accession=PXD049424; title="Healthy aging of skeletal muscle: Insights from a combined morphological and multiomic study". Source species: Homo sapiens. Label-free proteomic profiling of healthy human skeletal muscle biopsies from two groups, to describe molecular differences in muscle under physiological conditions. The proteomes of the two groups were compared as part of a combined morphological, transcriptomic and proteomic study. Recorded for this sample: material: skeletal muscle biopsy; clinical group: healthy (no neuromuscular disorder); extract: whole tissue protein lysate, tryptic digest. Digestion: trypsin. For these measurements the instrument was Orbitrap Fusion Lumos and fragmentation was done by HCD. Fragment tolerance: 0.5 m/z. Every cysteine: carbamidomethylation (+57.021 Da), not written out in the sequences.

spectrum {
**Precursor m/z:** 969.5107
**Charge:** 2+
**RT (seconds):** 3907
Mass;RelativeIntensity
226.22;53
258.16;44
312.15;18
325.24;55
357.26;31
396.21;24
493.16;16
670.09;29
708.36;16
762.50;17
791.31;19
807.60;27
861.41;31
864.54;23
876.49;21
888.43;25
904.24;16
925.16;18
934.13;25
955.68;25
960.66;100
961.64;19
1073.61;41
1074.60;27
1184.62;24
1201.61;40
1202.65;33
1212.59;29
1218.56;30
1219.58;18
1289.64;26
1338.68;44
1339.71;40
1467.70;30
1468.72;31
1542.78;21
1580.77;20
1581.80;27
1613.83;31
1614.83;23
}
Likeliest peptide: SVAVLEHQ[Deamidated]LVEVEETVR - 0.65; SVAVLEHQLVEVEETVR picked at isotope +1 - 0.10
The extra dalton could be deamidation or an isotope peak.
Observed mass: 1937.007 Da
Fragment matches, assuming the first:
- 861.41: y7
- 1073.61: y9 +LV
- 1202.65: y10 +Q[Deamidated]
- 1339.71: y11 +H
- 1468.72: y12 +E
- 1581.80: y13 +L
- 791.31: y13^2
- 876.49: y15^2 +AV
- 258.16: b3 +SVA
- 357.26: b4 +V
- 1184.62: y10-H2O
- 708.36: a7
- 1074.60: y9 isotope